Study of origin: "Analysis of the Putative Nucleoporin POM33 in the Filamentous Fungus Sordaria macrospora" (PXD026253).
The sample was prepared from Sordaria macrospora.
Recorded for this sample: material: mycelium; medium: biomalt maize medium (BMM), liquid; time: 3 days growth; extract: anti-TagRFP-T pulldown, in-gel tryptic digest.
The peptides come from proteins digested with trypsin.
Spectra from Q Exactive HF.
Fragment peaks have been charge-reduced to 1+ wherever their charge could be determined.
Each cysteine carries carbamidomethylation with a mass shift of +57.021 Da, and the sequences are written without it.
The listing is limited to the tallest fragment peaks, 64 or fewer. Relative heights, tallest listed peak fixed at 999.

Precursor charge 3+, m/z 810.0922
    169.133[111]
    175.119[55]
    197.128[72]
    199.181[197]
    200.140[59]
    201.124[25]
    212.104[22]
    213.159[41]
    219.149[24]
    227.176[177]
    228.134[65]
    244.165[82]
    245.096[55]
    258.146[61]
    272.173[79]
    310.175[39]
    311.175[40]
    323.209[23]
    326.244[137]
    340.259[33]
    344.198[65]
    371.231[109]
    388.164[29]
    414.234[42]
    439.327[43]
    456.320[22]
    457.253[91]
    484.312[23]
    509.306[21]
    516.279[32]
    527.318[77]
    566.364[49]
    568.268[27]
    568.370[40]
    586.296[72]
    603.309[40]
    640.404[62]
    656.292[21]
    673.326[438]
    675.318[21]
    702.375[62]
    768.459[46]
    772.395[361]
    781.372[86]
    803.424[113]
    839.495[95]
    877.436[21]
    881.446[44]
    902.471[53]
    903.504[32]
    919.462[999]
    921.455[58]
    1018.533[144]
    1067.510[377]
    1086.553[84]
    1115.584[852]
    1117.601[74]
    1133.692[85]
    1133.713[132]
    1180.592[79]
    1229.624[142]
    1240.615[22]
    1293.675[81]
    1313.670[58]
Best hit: LISGIGVGAASCINPVFVSENAPR
Chance of being right: 0.99
Next best: none found
Elemental formula: C106H174N30O33S; Matched intensity: 68%; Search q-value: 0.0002; From protein: Major facilitator superfamily (MFS) profile domain-containing protein (SMACR_00269, A0A8S9A6T1); Location: 138-161; Taxon: Sordaria macrospora; Residues the ladder does not order: S3-G4, G6-V7, G8-A9, S11-C12, N21-A22
Assigned peaks: 169.133 int(PV-CO), 175.119 y1, 197.128 int(PV), 199.181 a2, 200.140 int(IN-CO), 201.124 int(IS), 212.104 int(NP), 227.176 b2, 228.134 int(IN), 258.146 int(ISG), 272.173 y2, 344.198 int(PVF), 371.231 b4, 388.164 int(CIN), 456.320 a5, 457.253 y4, 484.312 b5, 586.296 y5, 640.404 b7, 656.292 y6-NH3, 673.326 y6, 768.459 b9, 772.395 y7, 839.495 b10, 919.462 y8, 1018.533 y9, 1086.553 b12, 1115.584 y10, 1229.624 y11, 1313.670 b14